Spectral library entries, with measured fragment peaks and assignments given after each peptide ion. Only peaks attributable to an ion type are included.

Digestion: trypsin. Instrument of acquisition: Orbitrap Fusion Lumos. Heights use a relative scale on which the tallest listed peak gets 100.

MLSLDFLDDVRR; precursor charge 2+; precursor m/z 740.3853
mz 104.053 intens 2.2 [M immonium]
mz 112.087 intens 1.2 [R-NH3 immonium]
mz 120.080 intens 2.0 [F immonium]
mz 173.129 intens 1.6 [int LS-CO]
mz 175.119 intens 10.3 [y1]
mz 201.123 intens 2.4 [int LS]
mz 217.137 intens 15.7 [a2]
mz 245.131 intens 5.9 [b2]
mz 314.153 intens 4.2 [b3-H2O]
mz 316.150 intens 2.8 [int SLD]
mz 332.163 intens 5.5 [b3]
mz 413.258 intens 1.6 [y3-NH3]
mz 430.288 intens 7.0 [y3]
mz 528.286 intens 2.5 [y4-NH3]
mz 545.315 intens 9.8 [y4]
mz 560.274 intens 2.2 [b5]
mz 643.314 intens 2.7 [y5-NH3]
mz 660.342 intens 2.1 [y5]
mz 731.375 intens 1.9 [prec-H2O++]
mz 756.395 intens 2.7 [y6-NH3]
mz 773.427 intens 1.9 [y6]
mz 903.471 intens 4.3 [y7-NH3]
mz 920.494 intens 27.1 [y7]
mz 1018.495 intens 8.0 [y8-NH3]
mz 1035.520 intens 4.3 [y8]
mz 1131.578 intens 2.0 [y9-NH3]
mz 1148.604 intens 2.5 [y9]
mz 1218.617 intens 6.9 [y10-NH3]
mz 1235.633 intens 11.9 [y10]
mz 1305.641 intens 2.3 [b11]
mz 1348.719 intens 4.8 [y11]
mz 1479.759 intens 100.0 [prec]
Match confidence: 99%

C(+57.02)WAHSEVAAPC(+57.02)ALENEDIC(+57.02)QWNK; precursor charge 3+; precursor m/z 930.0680
mz 110.071 intens 6.8 [H immonium]
mz 129.102 intens 10.2 [y1-H2O]
mz 130.086 intens 3.5 [y1-NH3]
mz 133.043 intens 7.4 [a1]
mz 147.113 intens 6.5 [y1]
mz 159.091 intens 4.6 [W immonium]
mz 201.122 intens 3.6 [int EV-CO]
mz 226.081 intens 3.0 [int EN-H2O]
mz 229.117 intens 3.1 [int EV]
mz 230.095 intens 17.0 [int PC(+57.02)-CO]
mz 243.134 intens 2.4 [int LE]
mz 244.092 intens 4.0 [int EN]
mz 244.127 intens 2.5 [y2-NH3]
mz 258.090 intens 23.5 [int PC(+57.02)]
mz 261.155 intens 15.6 [y2]
mz 289.094 intens 13.6 [int C(+57.02)Q]
mz 301.131 intens 4.1 [int WN]
mz 329.127 intens 34.2 [int APC(+57.02)]
mz 345.158 intens 2.5 [int C(+57.02)AL]
mz 347.114 intens 2.3 [b2]
mz 354.141 intens 2.7 [int HSE]
mz 359.119 intens 3.5 [int NED]
mz 386.147 intens 3.7 [b6++]
mz 400.162 intens 3.4 [int AAPC(+57.02)]
mz 418.153 intens 3.4 [b3]
mz 442.209 intens 10.2 [int PC(+57.02)AL]
mz 447.234 intens 15.7 [y3]
mz 453.207 intens 2.1 [int HSEV]
mz 475.175 intens 4.0 [int C(+57.02)QW]
mz 527.214 intens 3.6 [a4]
mz 555.214 intens 11.7 [b4]
mz 557.282 intens 3.3 [y4-H2O]
mz 558.264 intens 5.0 [y4-NH3]
mz 571.254 intens 6.1 [int PC(+57.02)ALE]
mz 575.295 intens 8.4 [y4]
mz 614.246 intens 2.6 [a5]
mz 624.236 intens 2.1 [b5-H2O]
mz 642.241 intens 8.5 [b5]
mz 685.290 intens 2.6 [int PC(+57.02)ALEN]
mz 718.293 intens 6.1 [y5-NH3]
mz 735.323 intens 27.6 [y5]
mz 743.291 intens 3.5 [a6]
mz 753.276 intens 7.8 [b6-H2O]
mz 771.284 intens 20.2 [b6]
mz 842.356 intens 7.5 [a7]
mz 848.407 intens 12.2 [y6]
mz 870.352 intens 40.2 [b7]
mz 888.889 intens 2.6 [y14++]
mz 913.377 intens 5.6 [b16++]
mz 923.380 intens 4.8 [b8-H2O]
mz 941.391 intens 67.6 [b8]
mz 946.397 intens 2.2 [y7-NH3]
mz 963.433 intens 14.7 [y7]
mz 984.432 intens 5.8 [a9]
mz 994.411 intens 11.3 [b9-H2O]
mz 1012.427 intens 100.0 [b9]
mz 1074.464 intens 2.6 [y8-H2O]
mz 1092.472 intens 6.5 [y8]
mz 1189.495 intens 2.9 [y9-NH3]
mz 1206.516 intens 15.7 [y9]
mz 1269.501 intens 6.4 [b11]
mz 1318.529 intens 6.7 [y10-NH3]
mz 1335.553 intens 9.3 [y10]
mz 1340.561 intens 2.1 [b12]
mz 1448.642 intens 3.5 [y11]
mz 1519.671 intens 3.4 [y12]
Match confidence: 99%

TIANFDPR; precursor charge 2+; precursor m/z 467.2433
mz 120.081 intens 1.8 [F immonium]
mz 175.119 intens 7.1 [y1]
mz 186.087 intens 2.8 [int AN]
mz 187.144 intens 70.9 [a2]
mz 215.139 intens 11.7 [b2]
mz 254.161 intens 1.6 [y2-H2O]
mz 255.144 intens 5.9 [y2-NH3]
mz 272.171 intens 100.0 [y2]
mz 286.175 intens 1.3 [b3]
mz 448.181 intens 1.3 [int ANFD]
mz 534.265 intens 1.3 [y4]
mz 648.307 intens 4.9 [y5]
mz 719.345 intens 32.3 [y6]
Match confidence: 99%